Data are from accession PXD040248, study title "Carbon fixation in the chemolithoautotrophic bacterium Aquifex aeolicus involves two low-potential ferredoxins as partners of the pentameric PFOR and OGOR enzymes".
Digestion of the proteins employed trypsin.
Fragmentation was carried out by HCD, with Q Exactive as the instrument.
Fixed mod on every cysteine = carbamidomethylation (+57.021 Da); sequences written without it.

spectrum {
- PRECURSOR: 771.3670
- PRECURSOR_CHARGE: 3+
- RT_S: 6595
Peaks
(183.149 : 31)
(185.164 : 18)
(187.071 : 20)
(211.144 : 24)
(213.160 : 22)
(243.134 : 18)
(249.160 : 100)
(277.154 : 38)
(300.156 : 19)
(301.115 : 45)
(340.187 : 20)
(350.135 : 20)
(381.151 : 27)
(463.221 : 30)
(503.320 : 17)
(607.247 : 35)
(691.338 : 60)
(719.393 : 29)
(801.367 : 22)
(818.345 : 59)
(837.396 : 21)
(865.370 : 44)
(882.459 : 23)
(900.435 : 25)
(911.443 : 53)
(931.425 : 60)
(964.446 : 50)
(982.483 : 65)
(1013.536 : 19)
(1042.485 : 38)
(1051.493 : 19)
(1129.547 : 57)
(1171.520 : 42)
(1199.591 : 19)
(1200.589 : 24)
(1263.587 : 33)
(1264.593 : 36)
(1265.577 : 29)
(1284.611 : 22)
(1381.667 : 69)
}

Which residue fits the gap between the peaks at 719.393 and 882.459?
Gap 163.066: tyrosine (Y), residue mass 163.063.

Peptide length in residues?
20 residues long.

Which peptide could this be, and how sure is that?
EHNPEPNIPLECYTDTGVVK
Probability: 0.99
Competing matches: none close

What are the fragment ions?
340.19 = PLE internal, 381.15 = b3, 503.32 = y5, 607.25 = b5, 691.34 = y12 2+, 719.39 = y7, 818.35 = b7, 882.46 = y8, 931.43 = b8, 1042.49 = y9, 1171.52 = y10, 1284.61 = y11, 1381.67 = y12

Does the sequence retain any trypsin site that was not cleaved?
None present.

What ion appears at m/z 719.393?
What appears at m/z 719.393 is y7, namely the last 7 residues (TDTGVVK), charge 1+.